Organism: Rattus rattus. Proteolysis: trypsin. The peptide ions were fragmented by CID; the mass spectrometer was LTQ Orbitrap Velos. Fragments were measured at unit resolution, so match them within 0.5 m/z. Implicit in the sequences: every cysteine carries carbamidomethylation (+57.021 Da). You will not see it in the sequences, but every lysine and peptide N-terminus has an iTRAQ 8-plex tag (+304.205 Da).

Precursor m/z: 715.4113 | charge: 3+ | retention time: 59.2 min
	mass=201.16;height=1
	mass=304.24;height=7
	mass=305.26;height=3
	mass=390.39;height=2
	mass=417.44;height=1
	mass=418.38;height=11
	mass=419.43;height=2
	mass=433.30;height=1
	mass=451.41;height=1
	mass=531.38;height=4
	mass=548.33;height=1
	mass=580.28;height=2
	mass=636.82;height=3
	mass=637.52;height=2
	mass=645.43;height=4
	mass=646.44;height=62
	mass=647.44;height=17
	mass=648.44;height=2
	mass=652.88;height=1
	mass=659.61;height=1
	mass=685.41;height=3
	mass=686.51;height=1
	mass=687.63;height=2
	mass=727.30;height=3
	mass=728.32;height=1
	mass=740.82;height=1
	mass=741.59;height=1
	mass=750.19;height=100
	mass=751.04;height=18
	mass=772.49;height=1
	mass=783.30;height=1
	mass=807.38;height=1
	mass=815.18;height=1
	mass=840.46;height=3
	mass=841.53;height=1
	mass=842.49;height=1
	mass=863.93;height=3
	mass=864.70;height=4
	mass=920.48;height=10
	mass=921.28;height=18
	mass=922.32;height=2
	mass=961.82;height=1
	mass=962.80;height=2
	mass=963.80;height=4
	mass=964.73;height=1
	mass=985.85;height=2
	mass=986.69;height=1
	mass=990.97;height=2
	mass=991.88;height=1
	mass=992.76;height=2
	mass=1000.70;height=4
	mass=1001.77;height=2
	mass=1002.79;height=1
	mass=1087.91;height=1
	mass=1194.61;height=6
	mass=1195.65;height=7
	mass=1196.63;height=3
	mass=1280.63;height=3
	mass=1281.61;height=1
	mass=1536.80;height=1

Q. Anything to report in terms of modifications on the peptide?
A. None to report.

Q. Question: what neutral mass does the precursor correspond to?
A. 2143.212 Da, found by subtracting 1.00728 from the m/z and multiplying the difference by 3.

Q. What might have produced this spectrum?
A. ILDPEKLFFEER
Confidence in the match: near certain

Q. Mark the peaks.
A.
ion	m/z
y2+	304.24
b1+	418.38
b1+ 13C	419.43
b2+	531.38
y4+	580.28
y7++	636.82
b3+	646.44
b3+ 13C	647.44
y5+	727.30
y5+ 13C	728.32
y9++	750.19
y6+	840.46
y6+ 13C	841.53
y11++	863.93
b10++	921.28
b11++	985.85

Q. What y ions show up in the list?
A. y2, y4, y5, y6, y7, y9 and y11.

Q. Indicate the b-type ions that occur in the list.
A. b1, b2, b3, b10 and b11.

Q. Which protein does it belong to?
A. N-acetylglucosamine-6-phosphate deacetylase (Amdhd2, Q5BJY6, Rattus norvegicus), residues 38 to 49.